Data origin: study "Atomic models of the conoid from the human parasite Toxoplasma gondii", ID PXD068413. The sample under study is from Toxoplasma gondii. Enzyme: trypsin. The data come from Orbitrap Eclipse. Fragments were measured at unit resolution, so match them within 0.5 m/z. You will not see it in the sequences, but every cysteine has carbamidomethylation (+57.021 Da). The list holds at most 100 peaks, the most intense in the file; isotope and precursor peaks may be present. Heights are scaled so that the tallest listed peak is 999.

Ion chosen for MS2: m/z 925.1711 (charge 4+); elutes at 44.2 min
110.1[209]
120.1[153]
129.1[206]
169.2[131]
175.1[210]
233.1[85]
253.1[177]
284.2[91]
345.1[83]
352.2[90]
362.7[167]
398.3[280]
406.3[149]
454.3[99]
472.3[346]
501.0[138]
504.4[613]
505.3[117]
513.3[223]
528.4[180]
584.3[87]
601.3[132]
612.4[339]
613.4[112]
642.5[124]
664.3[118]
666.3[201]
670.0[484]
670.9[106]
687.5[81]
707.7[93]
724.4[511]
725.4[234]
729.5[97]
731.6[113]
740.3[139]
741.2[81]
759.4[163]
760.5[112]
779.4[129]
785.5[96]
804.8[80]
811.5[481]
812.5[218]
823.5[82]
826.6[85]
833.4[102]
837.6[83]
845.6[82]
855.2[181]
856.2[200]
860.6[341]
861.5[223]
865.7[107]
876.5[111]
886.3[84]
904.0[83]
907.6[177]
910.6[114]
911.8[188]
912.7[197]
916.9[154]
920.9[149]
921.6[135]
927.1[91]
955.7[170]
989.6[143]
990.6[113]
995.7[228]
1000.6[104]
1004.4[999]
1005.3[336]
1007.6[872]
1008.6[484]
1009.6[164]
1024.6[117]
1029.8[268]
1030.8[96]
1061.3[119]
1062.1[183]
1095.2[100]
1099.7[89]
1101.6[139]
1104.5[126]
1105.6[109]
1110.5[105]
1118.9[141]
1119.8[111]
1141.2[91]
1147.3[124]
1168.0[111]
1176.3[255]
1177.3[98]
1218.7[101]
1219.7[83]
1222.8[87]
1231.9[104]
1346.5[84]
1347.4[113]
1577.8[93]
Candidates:
  FLHDVFDDDNEDDNPSNTKQESKPVSPVHTDR | 99%
Modified residues: none
Chemical formula: C156H233N45O60
Monoisotopic mass: 3696.6564 Da
Precursor error: -0.3 ppm
Share of listed intensity explained: 51%
Bonds covered: 18 of 31
Taxon: Toxoplasma gondii
Order not fixed by the main ion series: F1-H3, S16-E21, S22-K23, P27-V28, H29-D31
Annotated peaks: y18(2+) = 1004.4, y9 = 1007.6, y9(2+) = 504.4, y6 = 724.4, y18(3+) = 670.0, y9 iso1 = 1008.6, y7 = 811.5, b5 = 612.4, b3 = 398.3, y21(2+) = 1176.3, y6 iso1 = 725.4, b4 = 513.3, y7 iso1 = 812.5, y1 = 175.1, imm. H = 110.1, y15(2+) or b22(3+) = 855.2, y4 = 528.4, y17(2+) = 955.7, y6(2+) = 362.7, b6 = 759.4, imm. F = 120.1, y7(2+) = 406.3, precursor-18(4+) = 920.9, b8 or y9-18 = 989.6, y20(2+) = 1118.9, b9 = 1104.5, y19(2+) = 1061.3, y8 = 910.6, b5 iso1 = 613.4, b9 iso1 = 1105.6, b10 = 1218.7, y11 = 1222.8, a2 = 233.1, b10 iso1 = 1219.7